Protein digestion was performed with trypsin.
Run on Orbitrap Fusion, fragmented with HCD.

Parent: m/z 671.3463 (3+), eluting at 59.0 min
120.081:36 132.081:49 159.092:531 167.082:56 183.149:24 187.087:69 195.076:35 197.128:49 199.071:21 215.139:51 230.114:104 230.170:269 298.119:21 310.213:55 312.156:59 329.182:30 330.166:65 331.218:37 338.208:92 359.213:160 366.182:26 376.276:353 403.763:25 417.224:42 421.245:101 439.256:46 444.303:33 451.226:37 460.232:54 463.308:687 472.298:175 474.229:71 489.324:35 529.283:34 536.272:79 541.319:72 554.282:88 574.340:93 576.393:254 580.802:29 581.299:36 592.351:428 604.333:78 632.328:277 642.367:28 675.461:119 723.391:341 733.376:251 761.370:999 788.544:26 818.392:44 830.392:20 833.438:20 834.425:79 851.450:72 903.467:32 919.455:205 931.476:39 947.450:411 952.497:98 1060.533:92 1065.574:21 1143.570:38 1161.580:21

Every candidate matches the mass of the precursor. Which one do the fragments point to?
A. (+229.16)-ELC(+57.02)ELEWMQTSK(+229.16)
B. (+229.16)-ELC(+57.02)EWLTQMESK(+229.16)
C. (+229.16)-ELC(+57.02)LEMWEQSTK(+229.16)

Chosen: B ((+229.16)-ELC(+57.02)EWLTQMESK(+229.16)). b and y ions that find a matching peak: 6 for A, 14 for B and 4 for C.

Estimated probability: 0.99
Peak identities:
159.092	W immonium
197.128	int LT-H2O
215.139	int LT
230.114	int TQ
230.170	whole tag
331.218	a(1)+
359.213	b(1)+
376.276	y(1)+
417.224	y(5)-H2O++
444.303	a(2)+
463.308	y(2)+
472.298	b(2)+
574.340	y(3)-H2O+
592.351	y(3)+
604.333	a(3)+
632.328	b(3)+
723.391	y(4)+
733.376	a(4)+
761.370	b(4)+
833.438	y(5)-H2O+
834.425	y(5)-NH3+
851.450	y(5)+
919.455	a(5)+
947.450	b(5)+
952.497	y(6)+
1060.533	b(6)+
1065.574	y(7)+
1143.570	b(7)-H2O+
1161.580	b(7)+